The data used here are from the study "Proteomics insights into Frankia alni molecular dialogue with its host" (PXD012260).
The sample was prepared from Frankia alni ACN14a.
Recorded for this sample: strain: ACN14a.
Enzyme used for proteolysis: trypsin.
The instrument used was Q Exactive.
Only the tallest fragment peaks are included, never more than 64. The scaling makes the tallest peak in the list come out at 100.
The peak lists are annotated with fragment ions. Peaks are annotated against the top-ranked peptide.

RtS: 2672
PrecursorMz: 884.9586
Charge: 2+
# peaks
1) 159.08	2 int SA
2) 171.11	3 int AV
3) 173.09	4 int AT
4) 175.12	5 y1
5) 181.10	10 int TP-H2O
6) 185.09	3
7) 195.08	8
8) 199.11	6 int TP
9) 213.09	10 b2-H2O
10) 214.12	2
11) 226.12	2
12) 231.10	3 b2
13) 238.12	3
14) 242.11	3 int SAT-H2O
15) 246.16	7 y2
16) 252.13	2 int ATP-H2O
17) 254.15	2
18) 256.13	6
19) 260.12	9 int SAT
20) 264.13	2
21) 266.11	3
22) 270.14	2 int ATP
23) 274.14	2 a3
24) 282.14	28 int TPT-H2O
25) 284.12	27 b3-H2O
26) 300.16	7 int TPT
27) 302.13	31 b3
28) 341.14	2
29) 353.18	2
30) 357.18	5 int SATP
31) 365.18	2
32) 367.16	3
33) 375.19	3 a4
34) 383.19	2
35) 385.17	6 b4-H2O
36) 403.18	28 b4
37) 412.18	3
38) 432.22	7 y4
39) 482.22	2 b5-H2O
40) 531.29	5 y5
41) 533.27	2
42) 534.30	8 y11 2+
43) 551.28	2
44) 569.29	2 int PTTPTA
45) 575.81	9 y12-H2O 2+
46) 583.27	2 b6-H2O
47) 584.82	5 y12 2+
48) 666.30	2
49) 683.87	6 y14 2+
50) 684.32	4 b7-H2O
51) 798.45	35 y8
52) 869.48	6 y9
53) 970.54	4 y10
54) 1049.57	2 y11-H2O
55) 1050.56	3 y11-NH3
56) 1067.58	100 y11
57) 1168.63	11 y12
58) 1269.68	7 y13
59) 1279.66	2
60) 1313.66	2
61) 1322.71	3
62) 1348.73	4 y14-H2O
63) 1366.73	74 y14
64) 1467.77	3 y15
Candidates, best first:
1. (+42.01)-TSATPTTPTAPAVVGEAR (confident)
Explained intensity: 90%; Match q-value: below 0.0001; Source protein: Aldehyde dehydrogenase (FRAAL3552, Q0RJW5); Residues: 2-19; Neutral mass: 1767.903 Da; Stretches of unproven order: T1-S2, P11-V13, G15-E16